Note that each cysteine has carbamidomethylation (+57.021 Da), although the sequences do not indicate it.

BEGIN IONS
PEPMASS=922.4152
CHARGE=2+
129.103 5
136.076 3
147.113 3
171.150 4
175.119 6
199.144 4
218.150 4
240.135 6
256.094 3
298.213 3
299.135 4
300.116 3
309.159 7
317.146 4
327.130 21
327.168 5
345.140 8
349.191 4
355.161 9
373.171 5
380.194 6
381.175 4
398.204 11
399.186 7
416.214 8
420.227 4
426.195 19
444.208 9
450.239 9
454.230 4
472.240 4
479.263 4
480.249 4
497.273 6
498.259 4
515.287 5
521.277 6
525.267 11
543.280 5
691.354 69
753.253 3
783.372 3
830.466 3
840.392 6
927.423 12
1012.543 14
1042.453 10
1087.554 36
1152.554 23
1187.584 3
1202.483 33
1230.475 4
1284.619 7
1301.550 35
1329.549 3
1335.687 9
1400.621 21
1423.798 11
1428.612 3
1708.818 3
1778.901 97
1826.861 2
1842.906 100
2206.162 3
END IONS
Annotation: 147.113 is y1 +K | 218.150 is y2 +A | 349.191 is y3 +M | 450.239 is y4 +T | 521.277 is y5 +A | 783.372 is y7 +DF | 840.392 is y8 +G | 927.423 is y9 +S | 1042.453 is y10 +D | 1202.483 is y11 +C | 1301.550 is y12 +V | 1400.621 is y13 +V | 345.140 is b4 | 444.208 is b5 +V | 543.280 is b6 +V | 129.103 is y1-H2O | 327.130 is b4-H2O | 426.195 is b5-H2O | 525.267 is b6-H2O | 317.146 is a4 | 416.214 is a5 | 515.287 is a6 | 298.213 is internal-VVV | 373.171 is internal-S[Formyl]GTV
Peptide: AS[Formyl]GTVVVCDSGDFATMAK
ID confidence: 0.35
Other contenders: [Formyl]-ASGTVVVCDSGDFATMAK (0.25); ASGT[Formyl]VVVCDSGDFATMAK (0.20); another sequence or form (0.20)
Same sequence; the site is what is uncertain.
Precursor neutral mass: 1842.816 Da

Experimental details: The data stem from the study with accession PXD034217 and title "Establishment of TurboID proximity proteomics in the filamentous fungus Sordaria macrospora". The sample analysed here came from Sordaria macrospora. Sample details: material: mycelium; medium: Sordaria Westergaard's medium with 50 nM biotin and 40 mg/L arginine; time: 4 days growth; treatment: biotin boost 10 µM, 30 min; extract: biotin affinity purification (Strep-Tactin). The protease used was trypsin. These spectra were measured on Q Exactive HF. The peak lists were processed by MaxQuant, which moves fragments of known charge to their 1+ m/z.